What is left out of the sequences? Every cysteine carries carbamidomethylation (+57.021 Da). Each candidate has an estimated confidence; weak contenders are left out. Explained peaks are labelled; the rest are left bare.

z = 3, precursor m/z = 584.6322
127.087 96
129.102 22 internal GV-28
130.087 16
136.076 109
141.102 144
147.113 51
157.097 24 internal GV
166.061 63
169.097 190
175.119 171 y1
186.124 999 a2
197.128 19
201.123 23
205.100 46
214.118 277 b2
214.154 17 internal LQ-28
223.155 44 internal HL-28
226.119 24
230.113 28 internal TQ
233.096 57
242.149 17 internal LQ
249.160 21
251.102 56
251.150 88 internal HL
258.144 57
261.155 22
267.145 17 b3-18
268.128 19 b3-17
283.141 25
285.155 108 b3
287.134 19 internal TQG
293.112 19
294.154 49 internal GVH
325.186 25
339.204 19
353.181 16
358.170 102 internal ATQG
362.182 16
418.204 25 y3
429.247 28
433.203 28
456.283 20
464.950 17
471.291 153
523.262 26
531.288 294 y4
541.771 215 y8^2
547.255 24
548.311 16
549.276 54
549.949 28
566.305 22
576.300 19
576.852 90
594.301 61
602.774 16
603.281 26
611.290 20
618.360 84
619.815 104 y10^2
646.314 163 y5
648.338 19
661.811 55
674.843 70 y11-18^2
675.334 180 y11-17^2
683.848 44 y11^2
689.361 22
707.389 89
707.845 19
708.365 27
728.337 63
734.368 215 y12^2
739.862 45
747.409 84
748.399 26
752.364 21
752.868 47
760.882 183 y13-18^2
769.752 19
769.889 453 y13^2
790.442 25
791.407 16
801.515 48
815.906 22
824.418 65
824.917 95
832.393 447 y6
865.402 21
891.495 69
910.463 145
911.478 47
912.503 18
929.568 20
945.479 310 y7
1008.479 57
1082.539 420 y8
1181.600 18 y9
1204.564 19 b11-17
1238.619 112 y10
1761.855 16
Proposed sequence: NVATQGVHLWDLQDR (confident)
Modifications: none
Molecular formula: C76H118N24O24
Monoisotopic mass: 1750.8751 Da
Error: -0.2 ppm
Taxon: Homo sapiens
Measured neutral mass: 1750.875 Da

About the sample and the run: Material from Homo sapiens was analysed. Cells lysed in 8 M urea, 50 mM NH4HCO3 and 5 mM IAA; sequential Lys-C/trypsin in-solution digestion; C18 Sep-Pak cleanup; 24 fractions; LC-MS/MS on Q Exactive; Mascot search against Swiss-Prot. Experimental condition: run type: fraction series; strain: Hep3B; material: cells; health: hepatocellular carcinoma; method: Q Exactive, data-dependent LC-MS/MS; fraction: fraction 7. The peptide ions were fragmented by HCD.